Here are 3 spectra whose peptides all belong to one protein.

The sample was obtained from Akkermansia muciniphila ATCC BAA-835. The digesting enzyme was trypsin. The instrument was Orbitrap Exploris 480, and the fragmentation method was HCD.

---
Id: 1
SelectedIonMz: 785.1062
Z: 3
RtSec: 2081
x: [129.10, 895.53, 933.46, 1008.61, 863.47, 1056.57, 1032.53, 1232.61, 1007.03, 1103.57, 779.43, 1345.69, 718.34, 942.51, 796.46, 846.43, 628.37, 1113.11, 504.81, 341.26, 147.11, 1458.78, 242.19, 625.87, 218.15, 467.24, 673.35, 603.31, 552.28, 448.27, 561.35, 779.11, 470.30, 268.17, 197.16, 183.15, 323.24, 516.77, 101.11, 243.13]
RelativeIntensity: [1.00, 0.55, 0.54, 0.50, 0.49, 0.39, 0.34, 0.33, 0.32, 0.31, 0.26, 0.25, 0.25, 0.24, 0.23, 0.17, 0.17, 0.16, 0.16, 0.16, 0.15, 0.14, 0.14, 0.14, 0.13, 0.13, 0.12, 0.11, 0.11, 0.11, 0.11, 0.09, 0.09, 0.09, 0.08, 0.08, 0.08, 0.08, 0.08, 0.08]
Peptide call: KLVEGTPAVILEAVSKDEANAAK
Assignment confidence: firm, 99%
Annotated peaks: 101.11 = a1+, 129.10 = y1-H2O+, 147.11 = y1+, 218.15 = y2+, 242.19 = b2+, 243.13 = LE internal, 268.17 = PAV internal, 323.24 = b3-H2O+, 341.26 = b3+, 448.27 = b9++, 467.24 = y9++, 470.30 = b4+, 504.81 = b10++, 516.77 = y10++, 552.28 = y11++, 561.35 = b11++, 603.31 = y6+, 625.87 = b12++, 628.37 = b6+, 673.35 = y13++, 718.34 = y7+, 779.11 = precursor-H2O+++, 779.43 = y15++, 796.46 = b8+, 846.43 = y8+, 863.47 = y17++, 895.53 = b9+, 933.46 = y9+, 942.51 = y19++, 1007.03 = y20++, 1008.61 = b10+, 1032.53 = y10+, 1056.57 = y21++, 1103.57 = y11+, 1113.11 = y22++, 1232.61 = y12+, 1345.69 = y13+, 1458.78 = y14+

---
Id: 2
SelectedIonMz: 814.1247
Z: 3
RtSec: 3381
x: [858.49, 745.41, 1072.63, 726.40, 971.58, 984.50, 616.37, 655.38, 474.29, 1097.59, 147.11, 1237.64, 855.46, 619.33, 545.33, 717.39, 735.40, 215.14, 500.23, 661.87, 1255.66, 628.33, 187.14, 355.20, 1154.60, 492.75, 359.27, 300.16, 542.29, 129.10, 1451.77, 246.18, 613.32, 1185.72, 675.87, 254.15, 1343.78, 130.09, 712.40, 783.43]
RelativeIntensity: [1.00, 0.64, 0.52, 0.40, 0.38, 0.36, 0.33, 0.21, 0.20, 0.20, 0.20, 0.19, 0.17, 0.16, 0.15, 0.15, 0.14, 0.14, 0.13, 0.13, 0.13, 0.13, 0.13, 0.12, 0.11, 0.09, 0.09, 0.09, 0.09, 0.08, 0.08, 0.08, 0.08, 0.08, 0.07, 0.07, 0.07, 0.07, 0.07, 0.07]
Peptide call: ADINKIAEELGTLTILEAADLVK
Assignment confidence: firm, 99%
Annotated peaks: 129.10 = y1-H2O+, 130.09 = y1-NH3+, 147.11 = y1+, 187.14 = TL-CO internal, 215.14 = TL internal, 246.18 = y2+, 300.16 = b3+, 355.20 = b7-NH3++, 359.27 = y3+, 474.29 = y4+, 492.75 = b9++, 542.29 = b5+, 545.33 = y5+, 616.37 = y6+, 619.33 = b12-H2O++, 628.33 = b12++, 655.38 = b6+, 675.87 = b13-H2O++, 726.40 = b14-H2O++, 735.40 = b14++, 745.41 = y7+, 783.43 = b15-NH3++, 855.46 = b8+, 858.49 = y8+, 971.58 = y9+, 984.50 = b9+, 1072.63 = y10+, 1097.59 = b10+, 1154.60 = b11+, 1185.72 = y11+, 1237.64 = b12-H2O+, 1255.66 = b12+, 1343.78 = y13+, 1451.77 = b14-H2O+

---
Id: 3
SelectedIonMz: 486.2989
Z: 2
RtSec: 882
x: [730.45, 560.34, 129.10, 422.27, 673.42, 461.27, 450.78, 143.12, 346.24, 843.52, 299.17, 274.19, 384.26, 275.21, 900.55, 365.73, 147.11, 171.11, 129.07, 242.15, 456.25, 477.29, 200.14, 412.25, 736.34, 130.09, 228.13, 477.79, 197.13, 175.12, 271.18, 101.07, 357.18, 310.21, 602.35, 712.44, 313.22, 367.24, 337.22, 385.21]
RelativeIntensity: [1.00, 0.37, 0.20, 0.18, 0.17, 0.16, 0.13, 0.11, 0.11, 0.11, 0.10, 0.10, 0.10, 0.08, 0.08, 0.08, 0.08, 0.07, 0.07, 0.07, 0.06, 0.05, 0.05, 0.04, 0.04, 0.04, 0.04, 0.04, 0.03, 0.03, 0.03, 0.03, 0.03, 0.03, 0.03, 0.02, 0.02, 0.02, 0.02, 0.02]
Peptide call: AGLGLVDAKK
Assignment confidence: firm, 99%
Annotated peaks: 101.07 = a2+, 129.07 = b2+, 129.10 = y1-H2O+, 130.09 = y1-NH3+, 143.12 = GL-CO internal, 147.11 = y1+, 171.11 = GL internal, 200.14 = AK internal, 228.13 = GLG internal, 242.15 = b3+, 271.18 = a4+, 275.21 = y2+, 299.17 = b4+, 337.22 = y6++, 346.24 = y3+, 365.73 = y7++, 384.26 = a5+, 385.21 = GLVD internal, 412.25 = b5+, 422.27 = y8++, 450.78 = y9++, 461.27 = y4+, 477.29 = precursor-H2O++, 477.79 = precursor-NH3++, 560.34 = y5+, 673.42 = y6+, 712.44 = y7-H2O+, 730.45 = y7+, 843.52 = y8+, 900.55 = y9+

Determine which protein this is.
Large ribosomal subunit protein bL12 (rplL, B2UQY3).

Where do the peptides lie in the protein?
ADINKIAEELGTLTILEAADLVK (2-24), AGLGLVDAKK (80-89), KLVEGTPAVILEAVSKDEANAAK (89-111).

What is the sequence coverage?
Out of 124 residues, 55; that is 44%.